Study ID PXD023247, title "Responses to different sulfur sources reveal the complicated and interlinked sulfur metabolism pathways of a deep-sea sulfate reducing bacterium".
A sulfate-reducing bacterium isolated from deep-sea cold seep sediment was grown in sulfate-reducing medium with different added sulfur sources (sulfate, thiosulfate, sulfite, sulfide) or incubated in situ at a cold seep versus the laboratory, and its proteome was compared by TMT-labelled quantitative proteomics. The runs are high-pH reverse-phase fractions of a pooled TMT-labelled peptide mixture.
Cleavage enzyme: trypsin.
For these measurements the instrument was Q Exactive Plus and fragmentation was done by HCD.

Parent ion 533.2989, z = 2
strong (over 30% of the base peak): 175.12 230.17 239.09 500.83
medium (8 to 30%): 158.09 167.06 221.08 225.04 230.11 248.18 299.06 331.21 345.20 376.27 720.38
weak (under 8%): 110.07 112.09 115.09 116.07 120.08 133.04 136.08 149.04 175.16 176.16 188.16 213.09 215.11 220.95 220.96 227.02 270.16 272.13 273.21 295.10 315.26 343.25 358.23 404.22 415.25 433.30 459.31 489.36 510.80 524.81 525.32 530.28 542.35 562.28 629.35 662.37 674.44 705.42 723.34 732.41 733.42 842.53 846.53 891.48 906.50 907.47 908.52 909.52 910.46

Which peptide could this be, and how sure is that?
[+229.1629]-LAQYADR, fairly high, 85%

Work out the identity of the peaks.
y1 +R	175.12
y6	723.34
b1 +[+229.1629]-L	343.25
b3 +AQ	542.35
b4 +Y	705.42
b6 +AD	891.48
y1-NH3	158.09
y2-H2O	272.13
b3-NH3	525.32
a1	315.26
immonium R-NH3	112.09
immonium Y	136.08
tag ion	230.17

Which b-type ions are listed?
b1, b3, b4 and b6.